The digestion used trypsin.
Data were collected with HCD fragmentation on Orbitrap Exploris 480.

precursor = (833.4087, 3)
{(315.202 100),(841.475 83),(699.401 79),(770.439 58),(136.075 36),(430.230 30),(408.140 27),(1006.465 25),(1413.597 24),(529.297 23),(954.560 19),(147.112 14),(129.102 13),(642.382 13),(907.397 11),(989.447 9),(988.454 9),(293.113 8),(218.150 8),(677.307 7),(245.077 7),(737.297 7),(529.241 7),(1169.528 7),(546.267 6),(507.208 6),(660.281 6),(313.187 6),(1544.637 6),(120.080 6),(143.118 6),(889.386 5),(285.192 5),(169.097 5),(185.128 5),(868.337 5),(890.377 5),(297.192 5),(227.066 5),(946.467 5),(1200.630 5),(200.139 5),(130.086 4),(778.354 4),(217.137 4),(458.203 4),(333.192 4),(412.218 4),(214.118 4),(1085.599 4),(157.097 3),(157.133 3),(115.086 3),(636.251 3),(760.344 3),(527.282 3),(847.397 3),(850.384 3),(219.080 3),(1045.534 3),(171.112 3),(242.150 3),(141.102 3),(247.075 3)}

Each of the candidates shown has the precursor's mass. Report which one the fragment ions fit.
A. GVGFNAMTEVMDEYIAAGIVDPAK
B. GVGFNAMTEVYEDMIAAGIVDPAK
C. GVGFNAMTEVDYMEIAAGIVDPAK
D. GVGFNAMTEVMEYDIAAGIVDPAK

Answer B: GVGFNAMTEVYEDMIAAGIVDPAK. Matching the b and y ions to the spectrum gives 18 for A, 22 for B, 18 for C and 18 for D.

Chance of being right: 0.90
Annotated peaks: y1 at 147.112, y2 at 218.150, y3 at 315.202, y4 at 430.230, y5 at 529.297, y6 at 642.382, y7 at 699.401, y8 at 770.439, y9 at 841.475, y10 at 954.560, y11 at 1085.599, y12 at 1200.630, b2 at 157.097, b3 at 214.118, b6 at 546.267, b7 at 677.307, b8 at 778.354, b9 at 907.397, b10 at 1006.465, b11 at 1169.528, b13 at 1413.597, b14 at 1544.637, y1-NH3 at 130.086, y2-H2O at 200.139, y3-H2O at 297.192, y4-H2O at 412.218, b5-NH3 at 458.203, b6-NH3 at 529.241, b7-NH3 at 660.281, b8-H2O at 760.344, b9-H2O at 889.386, b9-NH3 at 890.377, b10-H2O at 988.454, b10-NH3 at 989.447, a2 at 129.102, int. PA-CO at 141.102, int. GI-CO at 143.118, int. IA-CO at 157.133, int. PA at 169.097, int. GI at 171.112, int. IA at 185.128, int. DM-CO at 219.080, int. ED-H2O at 227.066, int. AGI at 242.150, int. ED at 245.077, int. DM at 247.075, int. YE at 293.113, int. IAAG at 313.187, int. YED at 408.140, int. VYED at 507.208, imm. F at 120.080, imm. Y at 136.075